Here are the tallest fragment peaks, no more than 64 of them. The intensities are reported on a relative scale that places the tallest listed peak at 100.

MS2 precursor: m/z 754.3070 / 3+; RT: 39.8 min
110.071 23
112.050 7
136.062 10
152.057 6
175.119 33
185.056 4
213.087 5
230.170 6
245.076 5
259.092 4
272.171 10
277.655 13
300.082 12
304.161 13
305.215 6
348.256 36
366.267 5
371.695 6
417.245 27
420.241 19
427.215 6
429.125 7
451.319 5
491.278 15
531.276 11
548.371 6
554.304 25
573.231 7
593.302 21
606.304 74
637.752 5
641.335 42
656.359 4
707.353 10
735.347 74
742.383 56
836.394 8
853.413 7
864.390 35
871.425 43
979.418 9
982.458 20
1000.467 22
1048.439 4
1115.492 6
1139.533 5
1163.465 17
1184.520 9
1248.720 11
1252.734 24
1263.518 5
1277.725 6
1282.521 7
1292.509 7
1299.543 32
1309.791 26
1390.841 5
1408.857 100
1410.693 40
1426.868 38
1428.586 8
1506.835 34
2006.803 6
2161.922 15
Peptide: [TMTpro]-DADEEDS[Phospho]DEETSHLER
Confidence in the match: 99%
Precursor mass error: +0.6 ppm
Bonds covered: 15 of 15
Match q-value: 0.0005
Protein match: Mitochondrial transcription rescue factor 1 (Mtres1, A0A8I6A8Y4)
Measured neutral mass: 2259.899 Da
Residues whose order the peaks leave open: none
Fragment matches: imm. H = 110.071, y(1) = 175.119, internal-DE = 245.076, internal-EE = 259.092, y(4) 2+ = 277.655, y(2) = 304.161, cleaved tag = 305.215, y(6) 2+ = 371.695, y(3) = 417.245, b(1) = 420.241, y(7)-H2O 2+ = 427.215, b(2) = 491.278, y(4) = 554.304, b(3) = 606.304, y(5) = 641.335, a(4) = 707.353, b(4) = 735.347, y(6) = 742.383, a(5) = 836.394, y(7)-H2O = 853.413, b(5) = 864.390, y(7) = 871.425, b(6) = 979.418, y(8)-H2O = 982.458, y(8) = 1000.467, b(7)-H3PO4 = 1048.439, y(9) = 1115.492, b(8)-H3PO4 = 1163.465, y(10)-H3PO4 = 1184.520, b(9)-H3PO4 = 1292.509, y(11)-H3PO4 = 1299.543, y(12)-H3PO4 = 1428.586

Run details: Sample origin: Rattus norvegicus. The proteins had been digested by trypsin. The spectra were recorded on Q Exactive HF.